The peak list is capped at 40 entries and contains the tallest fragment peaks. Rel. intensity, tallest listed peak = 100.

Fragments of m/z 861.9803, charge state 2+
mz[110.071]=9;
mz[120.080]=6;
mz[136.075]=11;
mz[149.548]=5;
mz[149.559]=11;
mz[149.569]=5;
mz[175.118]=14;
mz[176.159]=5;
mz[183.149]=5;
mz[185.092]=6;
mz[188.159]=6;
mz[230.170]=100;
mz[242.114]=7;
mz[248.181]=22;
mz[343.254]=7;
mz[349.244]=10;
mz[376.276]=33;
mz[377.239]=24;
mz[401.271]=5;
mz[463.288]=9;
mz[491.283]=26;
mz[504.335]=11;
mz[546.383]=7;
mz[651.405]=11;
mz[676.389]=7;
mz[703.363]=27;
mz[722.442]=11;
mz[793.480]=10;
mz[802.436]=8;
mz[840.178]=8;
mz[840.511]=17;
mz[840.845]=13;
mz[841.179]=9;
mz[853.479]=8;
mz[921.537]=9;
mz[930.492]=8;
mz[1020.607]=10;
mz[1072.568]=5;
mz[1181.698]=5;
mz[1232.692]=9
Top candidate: [+229.1629]-FNPDVQAAFQK[+229.1629], very strong
Monoisotopic mass: 1721.9507 Da | Precursor error: -2.7 ppm | Matched intensity: 65% | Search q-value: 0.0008 | Observed mass: 1721.946 Da | Specificity: one end was not made by the enzyme | Residues whose order the peaks leave open: P3-D4
Explained peaks:
mz[110.071]=9 <none>;
mz[120.080]=6 <immonium F>;
mz[136.075]=11 <none>;
mz[149.548]=5 <none>;
mz[149.559]=11 <none>;
mz[149.569]=5 <none>;
mz[175.118]=14 <none>;
mz[176.159]=5 <none>;
mz[183.149]=5 <none>;
mz[185.092]=6 <none>;
mz[188.159]=6 <none>;
mz[230.170]=100 <cleaved tag>;
mz[242.114]=7 <none>;
mz[248.181]=22 <none>;
mz[343.254]=7 <none>;
mz[349.244]=10 <a1>;
mz[376.276]=33 <y1>;
mz[377.239]=24 <b1>;
mz[401.271]=5 <none>;
mz[463.288]=9 <a2>;
mz[491.283]=26 <b2>;
mz[504.335]=11 <y2>;
mz[546.383]=7 <none>;
mz[651.405]=11 <y3>;
mz[676.389]=7 <none>;
mz[703.363]=27 <b4>;
mz[722.442]=11 <y4>;
mz[793.480]=10 <y5>;
mz[802.436]=8 <b5>;
mz[840.178]=8 <none>;
mz[840.511]=17 <none>;
mz[840.845]=13 <none>;
mz[841.179]=9 <none>;
mz[853.479]=8 <precursor-NH3 2+>;
mz[921.537]=9 <y6>;
mz[930.492]=8 <b6>;
mz[1020.607]=10 <y7>;
mz[1072.568]=5 <b8>;
mz[1181.698]=5 <none>;
mz[1232.692]=9 <y9>

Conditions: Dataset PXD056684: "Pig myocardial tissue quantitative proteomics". The sample is from Sus scrofa domesticus. The proteins underwent trypsin digestion. Recorded with HCD fragmentation (instrument: Orbitrap Fusion).